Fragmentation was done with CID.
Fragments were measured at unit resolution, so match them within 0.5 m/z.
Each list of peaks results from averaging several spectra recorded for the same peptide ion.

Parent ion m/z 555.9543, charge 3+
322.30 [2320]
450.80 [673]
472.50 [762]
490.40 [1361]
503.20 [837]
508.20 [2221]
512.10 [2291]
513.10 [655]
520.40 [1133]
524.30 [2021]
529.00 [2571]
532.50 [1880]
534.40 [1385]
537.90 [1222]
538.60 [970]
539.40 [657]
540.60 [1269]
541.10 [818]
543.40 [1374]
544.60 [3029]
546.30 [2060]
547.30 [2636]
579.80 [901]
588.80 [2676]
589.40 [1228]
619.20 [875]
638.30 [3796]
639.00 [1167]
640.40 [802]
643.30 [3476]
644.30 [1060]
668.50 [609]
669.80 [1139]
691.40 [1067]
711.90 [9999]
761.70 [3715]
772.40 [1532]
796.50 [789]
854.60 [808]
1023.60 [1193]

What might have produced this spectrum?
1. GSVFVEFKEPDVANK: 99%

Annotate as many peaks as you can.
y5 = 546.30 | y6 = 643.30 | y6^2 = 322.30 | y7 = 772.40 | y8^2 = 450.80 | y9^2 = 524.30 | y10^2 = 588.80 | y11^2 = 638.30 | y12^2 = 711.90 | y13^2 = 761.70 | y13^3 = 508.20 | b5 = 490.40 | b6 = 619.20 | b9 = 1023.60 | y6 M+1 = 644.30